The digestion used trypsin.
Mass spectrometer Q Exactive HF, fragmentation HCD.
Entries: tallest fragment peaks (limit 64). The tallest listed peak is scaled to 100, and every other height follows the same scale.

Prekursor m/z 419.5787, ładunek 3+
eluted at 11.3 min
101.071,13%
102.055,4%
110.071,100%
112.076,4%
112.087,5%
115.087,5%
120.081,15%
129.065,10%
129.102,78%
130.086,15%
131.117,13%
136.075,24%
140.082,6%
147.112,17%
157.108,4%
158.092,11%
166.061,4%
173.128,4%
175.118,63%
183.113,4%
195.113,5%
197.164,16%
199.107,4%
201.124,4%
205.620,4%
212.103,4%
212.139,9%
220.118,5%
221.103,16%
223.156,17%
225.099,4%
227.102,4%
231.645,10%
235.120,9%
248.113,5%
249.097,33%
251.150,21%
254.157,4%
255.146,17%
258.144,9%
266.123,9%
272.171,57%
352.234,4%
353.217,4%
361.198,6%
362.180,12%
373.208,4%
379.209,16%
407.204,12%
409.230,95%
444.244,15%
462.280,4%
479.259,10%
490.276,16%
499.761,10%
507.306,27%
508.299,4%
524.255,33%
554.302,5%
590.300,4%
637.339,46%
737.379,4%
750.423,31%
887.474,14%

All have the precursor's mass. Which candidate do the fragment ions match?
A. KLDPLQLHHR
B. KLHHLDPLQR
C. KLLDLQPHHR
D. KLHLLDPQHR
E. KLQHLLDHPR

E
In terms of matched b and y ions, the counts are 1 for A, 1 for B, 1 for C, 1 for D and 10 for E.

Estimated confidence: 0.99
Fragment assignments: 110.071 [imm(H)] | 409.230 [y3] | 175.118 [y1] | 272.171 [y2] | 637.339 [y5] | 524.255 [y4] | 750.423 [y6] | 507.306 [b4] | 251.150 [int. HL] | 223.156 [int. HL-CO] | 255.146 [y2-NH3] | 379.209 [int. LQH] | 490.276 [b4-NH3] | 444.244 [y7++] | 887.474 [y7] | 101.071 [imm(Q)] | 158.092 [y1-NH3] | 479.259 [int. HLLD] | 499.761 [y8-NH3++] | 266.123 [int. QH] | 235.120 [int. HP] | 112.087 [imm(R-NH3)] | 254.157 [b4++] | 352.234 [b3-H2O] | 353.217 [b3-NH3] | 157.108 [y1-H2O]